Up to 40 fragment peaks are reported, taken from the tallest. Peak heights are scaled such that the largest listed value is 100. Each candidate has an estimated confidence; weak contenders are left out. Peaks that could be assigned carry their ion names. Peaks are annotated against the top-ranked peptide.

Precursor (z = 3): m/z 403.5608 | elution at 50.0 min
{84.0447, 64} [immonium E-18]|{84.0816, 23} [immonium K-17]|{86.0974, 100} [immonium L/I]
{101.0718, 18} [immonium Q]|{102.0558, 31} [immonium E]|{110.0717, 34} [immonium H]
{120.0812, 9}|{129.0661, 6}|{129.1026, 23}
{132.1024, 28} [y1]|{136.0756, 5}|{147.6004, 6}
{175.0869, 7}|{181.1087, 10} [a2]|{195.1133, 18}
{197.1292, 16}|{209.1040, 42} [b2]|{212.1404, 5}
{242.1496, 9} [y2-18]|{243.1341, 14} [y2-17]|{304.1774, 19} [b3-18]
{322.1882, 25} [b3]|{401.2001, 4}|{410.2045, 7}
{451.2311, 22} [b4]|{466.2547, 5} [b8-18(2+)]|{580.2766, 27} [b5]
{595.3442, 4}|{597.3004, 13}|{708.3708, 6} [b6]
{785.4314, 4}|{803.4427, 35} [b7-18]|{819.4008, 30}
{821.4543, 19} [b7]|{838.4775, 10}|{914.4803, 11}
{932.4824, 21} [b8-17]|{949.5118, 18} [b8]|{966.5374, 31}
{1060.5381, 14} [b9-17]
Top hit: HALEEKLQQL
Match probability: 0.99
Modified residues: none | Molecular formula: C53H89N15O17 | Mass error: +3.7 ppm | Share of listed intensity explained: 74% | Bonds covered: 8 of 9 | From protein: Pleckstrin homology domain-containing family A member 5 (PLEKHA5, Q9HAU0) | Residues: 650-659 | Species: Homo sapiens | Order not shown by the fragments: H1-A2

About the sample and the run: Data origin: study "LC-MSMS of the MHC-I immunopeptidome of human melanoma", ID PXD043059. Sample organism: Homo sapiens. Conditions of this sample: extract: MHC class I immunoprecipitated peptides. The peptides were analyzed without enzymatic digestion. The data come from orbitrap.